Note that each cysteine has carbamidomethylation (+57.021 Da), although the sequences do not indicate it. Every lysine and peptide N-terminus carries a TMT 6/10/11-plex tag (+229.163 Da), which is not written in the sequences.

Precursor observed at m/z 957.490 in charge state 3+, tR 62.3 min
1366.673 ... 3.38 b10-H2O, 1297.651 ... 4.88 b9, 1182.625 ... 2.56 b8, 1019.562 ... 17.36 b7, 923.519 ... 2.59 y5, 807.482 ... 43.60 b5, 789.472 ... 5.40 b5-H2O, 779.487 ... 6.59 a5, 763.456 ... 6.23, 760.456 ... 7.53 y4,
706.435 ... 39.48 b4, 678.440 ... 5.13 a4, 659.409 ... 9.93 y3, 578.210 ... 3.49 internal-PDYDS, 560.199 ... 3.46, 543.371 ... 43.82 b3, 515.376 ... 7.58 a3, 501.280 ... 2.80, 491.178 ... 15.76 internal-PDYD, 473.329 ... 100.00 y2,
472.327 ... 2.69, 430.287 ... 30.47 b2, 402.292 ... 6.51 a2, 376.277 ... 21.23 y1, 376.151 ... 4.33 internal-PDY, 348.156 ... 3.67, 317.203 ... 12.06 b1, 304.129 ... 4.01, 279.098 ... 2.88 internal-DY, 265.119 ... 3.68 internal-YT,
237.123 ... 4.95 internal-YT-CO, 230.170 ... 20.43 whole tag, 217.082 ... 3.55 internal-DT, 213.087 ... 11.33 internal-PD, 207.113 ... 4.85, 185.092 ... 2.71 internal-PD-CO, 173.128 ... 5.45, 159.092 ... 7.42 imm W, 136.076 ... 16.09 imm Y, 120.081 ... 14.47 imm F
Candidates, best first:
1. SLIYTPDYDSFSLDTYTWPK 99%
Matched intensity: 94%; Bond coverage: 13 of 19; Observed mass: 2869.448 Da

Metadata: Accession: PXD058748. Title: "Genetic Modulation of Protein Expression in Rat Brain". Species sampled: Rattus norvegicus. Recorded for this sample: material: whole brain. Digestion of the proteins employed trypsin. Recorded with HCD fragmentation (instrument: Orbitrap Fusion).